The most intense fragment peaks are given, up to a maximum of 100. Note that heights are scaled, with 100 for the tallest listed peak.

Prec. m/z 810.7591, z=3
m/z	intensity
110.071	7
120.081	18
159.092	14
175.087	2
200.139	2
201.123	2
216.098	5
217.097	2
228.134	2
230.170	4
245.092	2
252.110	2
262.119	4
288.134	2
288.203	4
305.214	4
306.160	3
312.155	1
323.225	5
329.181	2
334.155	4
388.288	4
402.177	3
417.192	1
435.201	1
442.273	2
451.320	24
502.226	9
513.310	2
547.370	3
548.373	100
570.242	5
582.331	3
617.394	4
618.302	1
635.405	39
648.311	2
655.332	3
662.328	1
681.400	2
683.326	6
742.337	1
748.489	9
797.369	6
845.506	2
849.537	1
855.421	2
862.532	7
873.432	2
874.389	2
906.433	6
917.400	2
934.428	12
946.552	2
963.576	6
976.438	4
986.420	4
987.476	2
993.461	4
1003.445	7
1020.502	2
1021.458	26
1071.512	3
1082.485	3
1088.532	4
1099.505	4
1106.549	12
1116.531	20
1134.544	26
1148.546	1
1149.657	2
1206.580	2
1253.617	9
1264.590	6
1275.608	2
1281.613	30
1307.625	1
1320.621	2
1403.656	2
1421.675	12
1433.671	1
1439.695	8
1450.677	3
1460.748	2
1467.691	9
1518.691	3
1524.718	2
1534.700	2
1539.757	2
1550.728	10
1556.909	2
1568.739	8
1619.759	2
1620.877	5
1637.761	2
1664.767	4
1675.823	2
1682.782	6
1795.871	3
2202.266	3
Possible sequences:
#1 FNGGGHINHSIFWTNLSPK[TMTpro] (prob. 99%)
Modified residues: a TMTpro tag on K19; Elemental formula: C106[13C]7H165N29[15N]2O29; Share of listed intensity explained: 80%; Backbone bonds with an ion: 14 of 18; Protein match: Superoxide dismutase [Mn], mitochondrial (Sod2, P07895); Protein's organism: Rattus norvegicus; Precursor neutral mass: 2429.255 Da; Residues the ladder does not order: F1-N2, G3-H6
Explained peaks: immonium H 110.07, immonium F 120.08, immonium W 159.09, int IN-28 200.14, int SI 201.12, int TN 216.10, int IN 228.13, b(2)-17 245.09, int NH 252.11, b(2) 262.12, int WT 288.13, intact tag 305.21, int FW-28 306.16, int TNL 329.18, int FW 334.16, int WTN 402.18, int FWT-18 417.19, int FWT 435.20, y(1) 451.32, b(10)-18^2 502.23, y(2) 548.37, b(6) 570.24, y(3)-18 617.39, y(3) 635.41, a(7) 655.33, b(7) 683.33, y(4) 748.49, b(8) 797.37, y(5)-17 845.51, y(5) 862.53, a(9) 906.43, b(9)-17 917.40, b(9) 934.43, y(6)-17 946.55, y(6) 963.58, a(10) 993.46, b(10)-18 1003.45, b(10) 1021.46, a(11) 1106.55, b(11)-18 1116.53, b(11) 1134.54, y(7) 1149.66, a(12) 1253.62, b(12)-17 1264.59, b(12) 1281.61, a(13) 1439.70, b(13)-17 1450.68, b(13) 1467.69, b(14)-18 1550.73, b(14) 1568.74, b(15)-18 1664.77, b(15) 1682.78, b(16) 1795.87

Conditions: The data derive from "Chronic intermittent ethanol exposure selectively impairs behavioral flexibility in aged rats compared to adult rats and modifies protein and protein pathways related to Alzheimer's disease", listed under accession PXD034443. In terms of species, the sample is from Rattus norvegicus. The sample: material: hippocampus; time: young adult (8 weeks old at start); tmt mix: ethanol gavage and water gavage rats; fraction: 12. For digestion, trypsin was used. These spectra were measured on Q Exactive HF.